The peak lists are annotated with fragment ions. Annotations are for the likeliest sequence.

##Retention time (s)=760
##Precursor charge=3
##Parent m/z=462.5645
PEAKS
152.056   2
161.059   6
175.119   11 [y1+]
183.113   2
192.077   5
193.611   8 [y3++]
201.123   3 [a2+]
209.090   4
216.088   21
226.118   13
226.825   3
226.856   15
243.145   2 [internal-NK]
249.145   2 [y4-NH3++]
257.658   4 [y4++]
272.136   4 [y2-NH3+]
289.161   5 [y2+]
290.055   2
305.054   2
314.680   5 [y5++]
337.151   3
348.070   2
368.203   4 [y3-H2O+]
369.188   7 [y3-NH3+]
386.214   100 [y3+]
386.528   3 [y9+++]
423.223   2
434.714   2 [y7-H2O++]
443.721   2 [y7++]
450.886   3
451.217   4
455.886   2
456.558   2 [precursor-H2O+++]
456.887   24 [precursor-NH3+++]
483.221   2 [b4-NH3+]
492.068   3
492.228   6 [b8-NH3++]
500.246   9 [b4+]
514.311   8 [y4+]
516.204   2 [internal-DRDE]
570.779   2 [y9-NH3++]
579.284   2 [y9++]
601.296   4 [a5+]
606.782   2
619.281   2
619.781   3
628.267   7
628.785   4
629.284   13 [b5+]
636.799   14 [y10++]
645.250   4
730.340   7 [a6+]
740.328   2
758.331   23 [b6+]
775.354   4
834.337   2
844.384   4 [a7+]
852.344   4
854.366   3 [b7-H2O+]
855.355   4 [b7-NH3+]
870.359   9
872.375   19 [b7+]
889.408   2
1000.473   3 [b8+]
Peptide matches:
  IDRDEENKPNR: 99%
Mods: none
Calculated monoisotopic mass: 1384.6695 Da
Precursor mass error: +1.6 ppm
Backbone bonds with an ion: 9 of 10
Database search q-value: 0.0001

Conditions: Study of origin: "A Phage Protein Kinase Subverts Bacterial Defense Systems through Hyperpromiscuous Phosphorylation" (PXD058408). The biological source of the sample is Escherichia coli. Sample details: material: cells. The proteins underwent trypsin digestion. Precursors were fragmented using HCD.